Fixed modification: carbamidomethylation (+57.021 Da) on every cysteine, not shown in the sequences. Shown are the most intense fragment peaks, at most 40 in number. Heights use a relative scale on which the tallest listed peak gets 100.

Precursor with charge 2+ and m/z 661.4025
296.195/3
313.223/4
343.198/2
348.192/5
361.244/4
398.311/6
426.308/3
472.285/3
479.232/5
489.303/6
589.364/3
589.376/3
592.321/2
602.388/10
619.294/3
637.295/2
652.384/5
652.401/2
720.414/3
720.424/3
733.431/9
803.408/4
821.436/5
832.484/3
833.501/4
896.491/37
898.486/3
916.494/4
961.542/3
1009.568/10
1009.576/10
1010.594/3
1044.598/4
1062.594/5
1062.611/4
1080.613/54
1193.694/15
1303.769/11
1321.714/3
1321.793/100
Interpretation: KIAIYMIQTIK
Assignment confidence: near certain
Alternative assignments: nothing close
Modified residues: none | Monoisotopic mass: 1320.7839 Da | Bond coverage: 9 of 10 | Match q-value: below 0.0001 | Residues whose order the peaks leave open: I10-K11
Peak assignments:
- b3-NH3, 296.20
- b3, 313.22
- IQT internal, 343.20
- AIY internal, 348.19
- y3, 361.24
- a4, 398.31
- b4, 426.31
- y4-NH3, 472.29
- AIYM internal, 479.23
- y4, 489.30
- b5, 589.38
- y5, 602.39
- precursor-H2O(2+), 652.40
- b6, 720.41
- y6, 733.43
- b7, 833.50
- y7, 896.49
- b8, 961.54
- y8, 1009.58
- b9-H2O, 1044.60
- b9, 1062.59
- y9, 1080.61
- y10, 1193.69
- precursor, 1321.79

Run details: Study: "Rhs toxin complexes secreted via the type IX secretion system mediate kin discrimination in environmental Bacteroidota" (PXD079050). Derived from Chryseobacterium nematophagum. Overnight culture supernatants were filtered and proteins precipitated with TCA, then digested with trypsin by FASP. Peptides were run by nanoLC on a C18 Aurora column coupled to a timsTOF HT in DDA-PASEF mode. Digestion of the proteins employed trypsin. Spectrometer: timsTOF HT.